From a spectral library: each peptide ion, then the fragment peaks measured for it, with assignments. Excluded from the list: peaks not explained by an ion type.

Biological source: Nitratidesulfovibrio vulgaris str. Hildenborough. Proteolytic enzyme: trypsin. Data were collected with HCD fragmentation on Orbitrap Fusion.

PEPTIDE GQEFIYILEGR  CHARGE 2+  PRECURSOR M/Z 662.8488
1. 136.076 [4%] (Imm-Y)
2. 169.062 [29%] (b2-NH3)
3. 175.120 [4%] (y1)
4. 186.088 [40%] (b2)
5. 232.142 [17%] (y2)
6. 249.124 [4%] (EF-CO internal)
7. 277.120 [5%] (EF internal)
8. 298.105 [10%] (b3-NH3)
9. 315.131 [25%] (b3)
10. 361.184 [5%] (y3)
11. 434.205 [4%] (a4)
12. 445.173 [5%] (b4-NH3)
13. 462.201 [4%] (b4)
14. 474.270 [29%] (y4)
15. 587.355 [30%] (y5)
16. 750.418 [100%] (y6)
17. 863.503 [54%] (y7)
18. 1010.571 [50%] (y8)
19. 1139.615 [41%] (y9)
Probability correct: 0.99

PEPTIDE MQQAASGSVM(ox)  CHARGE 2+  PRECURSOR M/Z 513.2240
1. 101.071 [8%] (Imm-Q)
2. 104.053 [13%] (Imm-M)
3. 166.054 [100%] (y1)
4. 230.114 [5%] (AAS internal)
5. 232.094 [2%] (SGS internal)
6. 243.081 [6%] (b2-NH3)
7. 260.107 [21%] (b2)
8. 265.123 [22%] (y2)
9. 271.141 [5%] (QAA internal)
10. 328.164 [2%] (QQA internal)
11. 358.174 [5%] (QAAS internal)
12. 388.166 [13%] (b3)
13. 391.166 [3%] (y4-H2O)
14. 442.176 [2%] (b4-NH3)
15. 459.205 [9%] (b4)
16. 478.199 [3%] (y5-H2O)
17. 496.210 [2%] (y5)
18. 530.241 [2%] (b5)
19. 743.313 [5%] (b8-H2O)
Probability correct: 0.99

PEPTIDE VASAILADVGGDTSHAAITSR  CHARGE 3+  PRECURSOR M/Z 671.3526
1. 143.118 [32%] (a2)
2. 159.077 [7%] (AS internal)
3. 171.114 [41%] (b2)
4. 175.119 [6%] (y1)
5. 185.129 [8%] (AI internal)
6. 227.176 [7%] (IL internal)
7. 240.135 [23%] (b3-H2O)
8. 254.150 [8%] (SAI-H2O internal)
9. 258.145 [25%] (b3)
10. 272.162 [32%] (SAI internal)
11. 300.157 [36%] (LAD internal)
12. 311.172 [36%] (b4-H2O)
13. 329.182 [22%] (b4)
14. 343.199 [25%] (ASAI internal)
15. 363.200 [33%] (y3)
16. 414.272 [11%] (a5)
17. 424.257 [6%] (b5-H2O)
18. 442.268 [9%] (b5)
19. 476.285 [22%] (y4)
20. 547.320 [32%] (y5)
21. 558.277 [22%] (y11^2+)
22. 586.787 [68%] (y12^2+)
23. 618.361 [44%] (y6)
24. 636.324 [78%] (y13^2+)
25. 693.837 [68%] (y14^2+)
26. 729.355 [98%] (y15^2+)
27. 755.415 [29%] (y7)
28. 776.895 [8%] (y16-H2O^2+)
29. 785.898 [83%] (y16^2+)
30. 842.448 [39%] (y8)
31. 943.500 [27%] (y9)
32. 1115.545 [28%] (y11)
33. 1172.568 [100%] (y12)
34. 1271.639 [9%] (y13)
35. 1386.664 [17%] (y14)
36. 1457.692 [7%] (y15)
Probability correct: 0.99